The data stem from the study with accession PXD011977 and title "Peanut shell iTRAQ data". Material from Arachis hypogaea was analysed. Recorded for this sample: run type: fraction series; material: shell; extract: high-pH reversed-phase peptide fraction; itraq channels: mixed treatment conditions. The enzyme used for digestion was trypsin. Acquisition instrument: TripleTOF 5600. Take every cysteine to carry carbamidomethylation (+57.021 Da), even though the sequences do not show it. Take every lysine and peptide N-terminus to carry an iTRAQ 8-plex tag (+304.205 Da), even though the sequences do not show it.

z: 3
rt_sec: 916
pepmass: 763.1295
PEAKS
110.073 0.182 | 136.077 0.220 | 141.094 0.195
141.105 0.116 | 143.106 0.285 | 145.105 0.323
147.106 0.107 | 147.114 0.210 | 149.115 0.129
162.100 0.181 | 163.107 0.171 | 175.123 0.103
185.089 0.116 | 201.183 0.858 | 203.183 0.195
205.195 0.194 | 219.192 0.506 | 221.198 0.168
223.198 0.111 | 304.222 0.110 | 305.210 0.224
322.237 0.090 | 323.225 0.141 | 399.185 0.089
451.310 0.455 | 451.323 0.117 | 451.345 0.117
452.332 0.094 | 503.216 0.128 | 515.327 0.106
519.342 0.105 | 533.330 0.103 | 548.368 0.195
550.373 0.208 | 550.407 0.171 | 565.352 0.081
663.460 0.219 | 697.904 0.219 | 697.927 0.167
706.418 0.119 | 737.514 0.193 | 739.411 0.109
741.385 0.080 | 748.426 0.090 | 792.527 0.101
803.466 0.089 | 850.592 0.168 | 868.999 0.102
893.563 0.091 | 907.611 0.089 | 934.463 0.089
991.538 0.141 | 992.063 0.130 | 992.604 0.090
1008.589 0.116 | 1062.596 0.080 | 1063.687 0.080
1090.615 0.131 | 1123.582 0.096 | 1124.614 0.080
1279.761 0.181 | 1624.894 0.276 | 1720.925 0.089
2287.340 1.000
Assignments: 451.323 is y1 +K, 663.460 is y3 +LV, 792.527 is y4 +E, 893.563 is y5 +T, 1008.589 is y6 +D, 737.514 is b1 +K, 850.592 is b2 +L, 907.611 is b3 +G, 1279.761 is b7, 697.904 is b8^2 +D, 748.426 is b9^2 +T, 1624.894 is b10 +E, 1720.925 is b11-NH3, 2287.340 is precursor, 305.210 is whole tag
Sequence: KLGGTVDDTELVK (0.99)
Modified residues: only the fixed ones
Chemical formula: C80[13C]21H175N24[15N]3O31
Monoisotopic mass: 2286.3563 Da
Precursor mass error: +4.5 ppm
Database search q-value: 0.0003
From protein: T-complex protein 1 subunit delta (Ahy_A03g010763, A0A445DNF3)
Residues: 207-219
Order not shown by the fragments: G4-D7, L11-V12